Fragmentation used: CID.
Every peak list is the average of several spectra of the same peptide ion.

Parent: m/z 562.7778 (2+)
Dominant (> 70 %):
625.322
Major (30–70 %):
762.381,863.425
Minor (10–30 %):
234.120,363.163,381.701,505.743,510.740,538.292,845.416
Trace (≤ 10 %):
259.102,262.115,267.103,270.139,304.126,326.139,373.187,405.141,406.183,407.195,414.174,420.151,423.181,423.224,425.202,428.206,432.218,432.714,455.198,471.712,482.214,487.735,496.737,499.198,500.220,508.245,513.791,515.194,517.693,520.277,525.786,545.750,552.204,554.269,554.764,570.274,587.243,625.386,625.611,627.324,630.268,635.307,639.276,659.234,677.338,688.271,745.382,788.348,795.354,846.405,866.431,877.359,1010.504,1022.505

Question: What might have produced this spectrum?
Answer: NFTHSSLYR
ID confidence: near certain

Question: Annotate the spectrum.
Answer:
234.120	a2
262.115	b2
326.139	internal THS
363.163	b3
373.187	y6-NH3++
381.701	y6++
432.218	y7++
432.714	y7++ M+1
482.214	b4-H2O
496.737	y8-H2O++
500.220	b4
505.743	y8++
520.277	y4-H2O
538.292	y4
554.269	prec-NH3++
554.764	prec-NH3++ M+1
587.243	b5
625.322	y5
762.381	y6
845.416	y7-H2O
846.405	y7-NH3
863.425	y7
1010.504	y8

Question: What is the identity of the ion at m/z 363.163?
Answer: m/z 363.163 represents b3, namely the first 3 residues (NFT), charge 1+.

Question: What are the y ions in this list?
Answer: y4, y5, y6, y7 and y8.